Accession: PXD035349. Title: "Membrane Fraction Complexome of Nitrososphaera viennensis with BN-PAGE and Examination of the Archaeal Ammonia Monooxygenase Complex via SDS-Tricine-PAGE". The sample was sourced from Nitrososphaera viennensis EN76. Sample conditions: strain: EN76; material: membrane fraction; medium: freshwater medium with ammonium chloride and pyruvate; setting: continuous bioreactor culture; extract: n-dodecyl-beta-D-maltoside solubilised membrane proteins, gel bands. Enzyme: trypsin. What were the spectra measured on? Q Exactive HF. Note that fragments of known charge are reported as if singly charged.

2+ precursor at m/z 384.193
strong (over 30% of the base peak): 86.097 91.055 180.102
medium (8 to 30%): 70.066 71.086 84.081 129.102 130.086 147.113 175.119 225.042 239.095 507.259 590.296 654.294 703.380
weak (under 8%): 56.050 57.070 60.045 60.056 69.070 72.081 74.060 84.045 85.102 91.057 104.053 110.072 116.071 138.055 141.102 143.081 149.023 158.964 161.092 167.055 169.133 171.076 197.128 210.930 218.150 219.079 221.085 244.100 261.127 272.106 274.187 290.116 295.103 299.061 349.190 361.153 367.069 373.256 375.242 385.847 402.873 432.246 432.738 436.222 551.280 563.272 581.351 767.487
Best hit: IM[Oxidation]ASMAK
Confidence in the match: 99%
Lower-ranked matches: none
PTMs: oxidation on M2; Calculated mass: 766.3717 Da; Explained intensity: 48%; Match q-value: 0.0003; Taxon: Nitrososphaera viennensis; Measured neutral mass: 766.371 Da; Stretches of unproven order: none
Peaks accounted for: 147.113 y1; 218.150 y2; 349.190 y3; 436.222 y4; 507.259 y5; 654.294 y6; 261.127 b2; 129.102 y1-H2O; 130.086 y1-NH3; 590.296 y6-CH4SO; 197.128 b2-CH4SO; 272.106 int ASM-H2O; 290.116 int ASM; 361.153 int ASMA; 60.045 imm S; 84.081 imm K-NH3; 86.097 imm L/I; 104.053 imm M